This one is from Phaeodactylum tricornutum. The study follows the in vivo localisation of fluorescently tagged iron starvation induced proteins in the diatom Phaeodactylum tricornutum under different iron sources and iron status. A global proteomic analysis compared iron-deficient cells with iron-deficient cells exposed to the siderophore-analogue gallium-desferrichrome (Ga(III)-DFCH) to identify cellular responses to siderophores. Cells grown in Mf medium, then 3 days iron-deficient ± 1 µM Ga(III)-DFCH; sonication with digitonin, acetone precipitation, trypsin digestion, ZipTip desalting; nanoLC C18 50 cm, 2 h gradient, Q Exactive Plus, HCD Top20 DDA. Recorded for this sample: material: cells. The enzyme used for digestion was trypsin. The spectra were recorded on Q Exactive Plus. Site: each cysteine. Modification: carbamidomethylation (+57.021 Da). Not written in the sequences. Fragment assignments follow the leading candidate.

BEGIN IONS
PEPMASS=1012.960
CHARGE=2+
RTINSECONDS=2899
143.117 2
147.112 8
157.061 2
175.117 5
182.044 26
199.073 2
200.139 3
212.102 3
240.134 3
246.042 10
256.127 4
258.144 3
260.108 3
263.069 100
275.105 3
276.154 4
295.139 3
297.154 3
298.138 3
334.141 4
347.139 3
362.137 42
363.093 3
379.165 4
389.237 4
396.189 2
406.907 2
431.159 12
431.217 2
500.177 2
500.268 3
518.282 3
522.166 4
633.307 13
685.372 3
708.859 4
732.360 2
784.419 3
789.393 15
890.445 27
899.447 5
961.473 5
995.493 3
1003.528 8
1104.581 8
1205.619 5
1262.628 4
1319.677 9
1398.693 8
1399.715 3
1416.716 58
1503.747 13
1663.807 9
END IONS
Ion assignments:
m/z 147.112: y1
m/z 276.154: y2
m/z 389.237: y3
m/z 518.282: y4
m/z 633.307: y5
m/z 789.393: y7
m/z 890.445: y8
m/z 1003.528: y9
m/z 1104.581: y10
m/z 1205.619: y11
m/z 1262.628: y12
m/z 1319.677: y13
m/z 1416.716: y14
m/z 708.859: y14^2
m/z 1503.747: y15
m/z 263.069: b2
m/z 362.137: b3
m/z 522.166: b4
m/z 258.144: y2-H2O
m/z 500.268: y4-H2O
m/z 1398.693: y14-H2O
m/z 199.073: b2-CH4SO
m/z 298.138: b3-CH4SO
m/z 334.141: a3
m/z 212.102: internal PGG
m/z 260.108: internal VC
m/z 347.139: internal VCS
Peptide matches:
- DM(ox)VCSPGGTTITGVDELEK - 0.99
Chemical formula: C82H137N21O34S2
Intensity explained: 74%
Bond coverage: 16 of 18
Residues the ladder does not order: D1-M2, G13-V14